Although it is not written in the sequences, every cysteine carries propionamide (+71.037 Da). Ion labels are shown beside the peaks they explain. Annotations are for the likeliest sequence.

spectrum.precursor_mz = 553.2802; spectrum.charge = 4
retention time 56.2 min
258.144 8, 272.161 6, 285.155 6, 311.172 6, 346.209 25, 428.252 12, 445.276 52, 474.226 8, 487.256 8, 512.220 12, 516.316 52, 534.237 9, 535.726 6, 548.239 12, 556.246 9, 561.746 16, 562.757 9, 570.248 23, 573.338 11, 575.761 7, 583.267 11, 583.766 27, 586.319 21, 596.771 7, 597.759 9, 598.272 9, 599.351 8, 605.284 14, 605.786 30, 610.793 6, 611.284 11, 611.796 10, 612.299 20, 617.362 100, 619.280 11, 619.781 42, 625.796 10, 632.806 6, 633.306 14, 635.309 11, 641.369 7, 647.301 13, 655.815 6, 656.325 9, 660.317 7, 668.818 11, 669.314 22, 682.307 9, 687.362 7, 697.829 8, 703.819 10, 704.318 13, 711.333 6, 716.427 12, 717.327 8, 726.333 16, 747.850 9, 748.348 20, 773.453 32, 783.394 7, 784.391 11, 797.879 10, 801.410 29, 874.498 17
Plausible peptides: no peptide assigned

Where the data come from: The sample was obtained from Homo sapiens. Sample conditions: material: cerebral cortex; clinical group: chronic traumatic encephalopathy; extract: sarkosyl-insoluble fraction. enzyme=trypsin. Instrument: timsTOF Pro.